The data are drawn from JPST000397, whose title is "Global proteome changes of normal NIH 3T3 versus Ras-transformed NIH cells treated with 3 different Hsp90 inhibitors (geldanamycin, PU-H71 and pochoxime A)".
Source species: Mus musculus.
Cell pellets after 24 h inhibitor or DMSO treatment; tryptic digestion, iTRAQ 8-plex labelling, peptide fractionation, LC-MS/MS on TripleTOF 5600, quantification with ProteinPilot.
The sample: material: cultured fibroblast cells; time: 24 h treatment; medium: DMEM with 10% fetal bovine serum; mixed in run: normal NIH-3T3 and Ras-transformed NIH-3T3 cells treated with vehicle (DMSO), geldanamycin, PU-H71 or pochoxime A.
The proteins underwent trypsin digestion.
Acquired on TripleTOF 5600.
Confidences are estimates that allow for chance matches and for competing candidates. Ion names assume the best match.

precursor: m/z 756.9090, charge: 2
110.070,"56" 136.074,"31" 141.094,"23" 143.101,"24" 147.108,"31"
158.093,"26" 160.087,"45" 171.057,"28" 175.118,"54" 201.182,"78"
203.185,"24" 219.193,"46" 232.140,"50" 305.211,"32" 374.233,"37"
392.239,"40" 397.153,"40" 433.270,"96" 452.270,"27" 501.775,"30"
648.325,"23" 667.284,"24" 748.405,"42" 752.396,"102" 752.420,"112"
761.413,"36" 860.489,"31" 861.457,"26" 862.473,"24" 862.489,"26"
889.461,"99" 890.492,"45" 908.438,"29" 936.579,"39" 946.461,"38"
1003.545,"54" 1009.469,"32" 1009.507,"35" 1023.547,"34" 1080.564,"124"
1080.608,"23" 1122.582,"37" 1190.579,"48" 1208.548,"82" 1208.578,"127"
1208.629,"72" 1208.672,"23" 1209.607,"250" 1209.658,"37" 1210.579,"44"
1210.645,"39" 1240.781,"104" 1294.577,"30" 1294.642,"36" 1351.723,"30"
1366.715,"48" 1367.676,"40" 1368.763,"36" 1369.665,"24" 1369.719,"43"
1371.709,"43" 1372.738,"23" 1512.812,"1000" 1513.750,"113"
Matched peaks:
175.118 y1
232.140 y2
648.325 y6
761.413 y7
860.489 y8
1023.547 y9
1080.564 y10
433.270 b1
752.420 b4
158.093 y1-NH3
748.405 precursor-NH3^2+
136.074 immonium Y
305.211 whole tag
Match: [+304.2054]-QGYVLSSIEGR
How sure: very likely
Formula: C59[13C]7H109N18[15N]O21; Cleavages seen: 7 of 10; Taxon: Mus musculus; Precursor neutral mass: 1511.803 Da